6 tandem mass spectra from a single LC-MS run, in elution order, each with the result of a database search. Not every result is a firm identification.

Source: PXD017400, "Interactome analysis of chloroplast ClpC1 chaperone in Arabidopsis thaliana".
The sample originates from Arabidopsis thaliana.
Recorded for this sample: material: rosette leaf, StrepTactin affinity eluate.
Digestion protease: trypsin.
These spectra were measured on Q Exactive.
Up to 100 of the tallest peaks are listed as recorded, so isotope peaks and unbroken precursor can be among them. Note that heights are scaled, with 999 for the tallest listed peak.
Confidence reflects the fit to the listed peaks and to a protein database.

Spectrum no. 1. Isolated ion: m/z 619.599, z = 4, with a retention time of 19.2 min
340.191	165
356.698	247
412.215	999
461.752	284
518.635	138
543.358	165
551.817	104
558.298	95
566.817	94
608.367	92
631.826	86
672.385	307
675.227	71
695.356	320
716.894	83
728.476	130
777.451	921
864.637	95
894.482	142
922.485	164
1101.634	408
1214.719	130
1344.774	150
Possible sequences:
1. RVGGSTHQVPIEIGSTQGKALAIR, probability 0.90
Marked peaks:
  412.215 b8++
  777.451 y15++
  1101.634 y11
  695.356 b7
  672.385 y13++
  461.752 b9++
  543.358 y5
  922.485 b9
  518.635 y15+++
  1214.719 y12
  728.476 y7
  558.298 b6
  566.817 b11++

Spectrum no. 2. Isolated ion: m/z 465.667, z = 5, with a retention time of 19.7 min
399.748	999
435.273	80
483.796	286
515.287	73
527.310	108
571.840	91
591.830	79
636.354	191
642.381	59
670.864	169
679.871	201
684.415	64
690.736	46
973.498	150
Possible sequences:
1. GKISASESRLIESPAPGIISRR, probability 0.90
Marked peaks:
  399.748 y7++
  483.796 y9++
  679.871 b13++
  636.354 b12++
  670.864 b13-H2O++
  527.310 y10++
  571.840 b11++
  435.273 y8++
  591.830 y11++
  515.287 b10++
  684.415 y6-NH3

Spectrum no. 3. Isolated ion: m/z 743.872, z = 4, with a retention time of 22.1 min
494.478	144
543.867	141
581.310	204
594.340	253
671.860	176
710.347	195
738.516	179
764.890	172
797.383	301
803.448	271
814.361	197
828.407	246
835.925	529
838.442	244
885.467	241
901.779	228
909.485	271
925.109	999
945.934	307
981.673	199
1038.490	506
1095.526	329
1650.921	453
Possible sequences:
1. AKANSLAQLGKYTGEGESEEAKEGMFVK, probability 0.90
Marked peaks:
  925.109 y26+++
  1038.490 y19++
  945.934 y17++
  909.485 y8
  838.442 y7
  581.310 y5
  710.347 y6

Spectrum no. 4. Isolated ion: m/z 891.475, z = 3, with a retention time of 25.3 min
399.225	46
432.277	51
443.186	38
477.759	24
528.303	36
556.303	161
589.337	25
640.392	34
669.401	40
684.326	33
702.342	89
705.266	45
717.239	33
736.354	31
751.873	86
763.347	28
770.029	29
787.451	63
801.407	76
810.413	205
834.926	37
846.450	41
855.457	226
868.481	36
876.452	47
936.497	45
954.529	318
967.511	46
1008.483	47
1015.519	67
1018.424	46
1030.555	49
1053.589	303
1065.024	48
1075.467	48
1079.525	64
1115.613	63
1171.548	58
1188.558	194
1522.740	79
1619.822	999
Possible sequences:
1. GQEKIIADVVPSEEFDKNAGIKSVV, probability 0.90
Marked peaks:
  1619.822 y15
  954.529 b9
  1053.589 b10
  855.457 b8
  810.413 y15++
  556.303 b5
  1522.740 y14
  801.407 y15-H2O++
  787.451 y8
  1115.613 y21++
  432.277 y4
  399.225 internal IADV
  936.497 b9-H2O
  705.266 internal PSEEFD
  669.401 b6
  589.337 y11++
  477.759 b9++

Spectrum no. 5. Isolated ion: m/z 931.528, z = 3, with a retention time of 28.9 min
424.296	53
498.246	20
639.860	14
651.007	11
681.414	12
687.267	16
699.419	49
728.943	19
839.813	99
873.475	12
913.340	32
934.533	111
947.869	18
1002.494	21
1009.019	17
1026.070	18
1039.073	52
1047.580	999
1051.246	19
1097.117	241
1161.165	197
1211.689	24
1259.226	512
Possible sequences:
1. FQPVKVPEPTVDETIQILKGLRER, probability 0.60
Marked peaks:
  1047.580 y18++
  1259.226 y22++
  1097.117 y19++
  1161.165 y20++
  934.533 y16++
  839.813 y22+++
  424.296 internal PVKV
  1039.073 y18-NH3++
  699.419 b6
  681.414 b6-H2O

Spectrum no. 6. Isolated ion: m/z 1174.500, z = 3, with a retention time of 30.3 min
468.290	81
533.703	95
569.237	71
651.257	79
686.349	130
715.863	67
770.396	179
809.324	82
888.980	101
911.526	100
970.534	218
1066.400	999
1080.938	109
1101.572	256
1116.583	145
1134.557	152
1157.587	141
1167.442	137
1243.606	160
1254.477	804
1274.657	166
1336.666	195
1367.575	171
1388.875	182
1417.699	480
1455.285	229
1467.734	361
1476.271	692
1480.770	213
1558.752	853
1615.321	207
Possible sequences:
1. TPLGVFQQVMTC[+57.0215]SSC[+57.0215]NGTGEISTPC[+57.0215]GTC[+57.0215]SGDGR, probability 0.90
Marked peaks:
  1066.400 y10
  1254.477 y12
  1101.572 b10
  970.534 b9
  1367.575 y13
  1167.442 y11
  533.703 y10++
  809.324 y8
  468.290 b5
  651.257 y6